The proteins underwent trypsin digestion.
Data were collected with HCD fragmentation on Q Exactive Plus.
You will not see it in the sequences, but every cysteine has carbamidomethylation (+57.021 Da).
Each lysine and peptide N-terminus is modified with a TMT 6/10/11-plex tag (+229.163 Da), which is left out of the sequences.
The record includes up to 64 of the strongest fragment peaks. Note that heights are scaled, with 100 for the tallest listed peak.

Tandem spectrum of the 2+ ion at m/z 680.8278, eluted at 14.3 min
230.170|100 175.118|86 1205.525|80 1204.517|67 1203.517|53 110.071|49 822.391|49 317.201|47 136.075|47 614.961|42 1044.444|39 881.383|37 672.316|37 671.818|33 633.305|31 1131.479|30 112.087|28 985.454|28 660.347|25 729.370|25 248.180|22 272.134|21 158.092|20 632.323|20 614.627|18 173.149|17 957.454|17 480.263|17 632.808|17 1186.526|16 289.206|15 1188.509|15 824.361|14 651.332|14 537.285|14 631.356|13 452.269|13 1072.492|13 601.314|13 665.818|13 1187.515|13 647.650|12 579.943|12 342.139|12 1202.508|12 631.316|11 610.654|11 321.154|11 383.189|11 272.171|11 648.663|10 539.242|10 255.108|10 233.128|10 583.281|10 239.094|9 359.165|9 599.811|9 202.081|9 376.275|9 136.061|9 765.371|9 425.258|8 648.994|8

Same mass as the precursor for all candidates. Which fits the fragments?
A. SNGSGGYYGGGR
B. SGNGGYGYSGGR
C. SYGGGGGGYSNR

Choice C (SYGGGGGGYSNR). Matched b and y ions per candidate: 7 for A, 8 for B and 13 for C.

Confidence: 99%
Ions assigned:
y1+	175.118
y9+	824.361
y10+	881.383
y11+	1044.444
b1+	317.201
b2+	480.263
b3+	537.285
b5+	651.332
b7+	765.371
b8+	822.391
b9+	985.454
b10+	1072.492
b11+	1186.526
y1-NH3+	158.092
y2-NH3+	272.134
y3-NH3+	359.165
a1+	289.206
a2+	452.269
a9+	957.454
prec-H2O++	671.818
prec-NH3++	672.316
imm R-NH3	112.087
imm Y	136.075
whole tag	230.170